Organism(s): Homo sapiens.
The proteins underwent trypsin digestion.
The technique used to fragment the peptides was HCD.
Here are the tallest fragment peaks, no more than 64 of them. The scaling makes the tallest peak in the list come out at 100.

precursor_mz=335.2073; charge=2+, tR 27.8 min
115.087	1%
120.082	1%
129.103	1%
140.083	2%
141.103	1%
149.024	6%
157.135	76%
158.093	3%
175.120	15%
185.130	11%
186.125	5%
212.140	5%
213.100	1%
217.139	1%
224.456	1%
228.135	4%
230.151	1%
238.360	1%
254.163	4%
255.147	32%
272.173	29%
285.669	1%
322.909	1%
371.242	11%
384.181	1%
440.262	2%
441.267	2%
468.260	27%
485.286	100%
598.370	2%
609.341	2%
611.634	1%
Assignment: ALNVPR
Match probability: 0.99
Calculated monoisotopic mass: 668.3970 Da
Intensity explained: 89%
Backbone bonds with an ion: 5 of 5
Protein match: Matrilin-4 (MATN4, O95460)
Taxon: Homo sapiens
Precursor neutral mass: 668.400 Da
Residues whose order the peaks leave open: none
Explained peaks:
157.14 a2
158.09 y1-NH3
175.12 y1
185.13 b2
228.14 internal LN
254.16 y2-H2O
255.15 y2-NH3
272.17 y2
371.24 y3
468.26 y4-NH3
485.29 y4
598.37 y5